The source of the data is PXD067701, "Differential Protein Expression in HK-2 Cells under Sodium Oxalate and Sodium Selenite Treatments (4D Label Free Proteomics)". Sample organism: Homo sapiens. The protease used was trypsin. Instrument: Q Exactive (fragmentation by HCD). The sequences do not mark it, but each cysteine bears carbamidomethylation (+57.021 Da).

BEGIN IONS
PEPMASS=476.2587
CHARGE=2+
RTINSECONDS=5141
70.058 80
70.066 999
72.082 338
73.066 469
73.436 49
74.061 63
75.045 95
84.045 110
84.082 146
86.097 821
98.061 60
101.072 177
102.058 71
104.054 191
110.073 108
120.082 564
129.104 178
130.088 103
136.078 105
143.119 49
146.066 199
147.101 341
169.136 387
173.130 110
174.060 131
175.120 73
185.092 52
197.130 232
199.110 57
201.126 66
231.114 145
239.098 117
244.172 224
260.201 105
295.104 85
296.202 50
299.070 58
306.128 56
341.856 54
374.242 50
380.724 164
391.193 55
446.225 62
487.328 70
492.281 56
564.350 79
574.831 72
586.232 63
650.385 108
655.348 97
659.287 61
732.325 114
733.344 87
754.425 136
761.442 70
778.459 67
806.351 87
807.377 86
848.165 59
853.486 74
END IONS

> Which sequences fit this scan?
{"(+42.01)-MQYLNIK": "confident, 99%"}

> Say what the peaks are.
y2 at 260.201; y3 at 374.242; y4 at 487.328; y4++ at 244.172; y5 at 650.385; y6 at 778.459; b1 at 174.060; y1-H2O at 129.104; y1-NH3 at 130.088; a1 at 146.066; imm. Q-NH3 at 84.045; imm. K-NH3 at 84.082; imm. L/I at 86.097; imm. Q at 101.072; imm. M at 104.054; imm. Y at 136.078

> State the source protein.
Tyrosine-protein kinase JAK1 (JAK1, P23458), residues 1 to 7.

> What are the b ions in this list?
b1.

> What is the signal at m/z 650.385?
The ion observed at m/z 650.385 is y5. It represents the last 5 residues (YLNIK), charge 1+.

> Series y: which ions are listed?
y2, y3, y4, y5 and y6.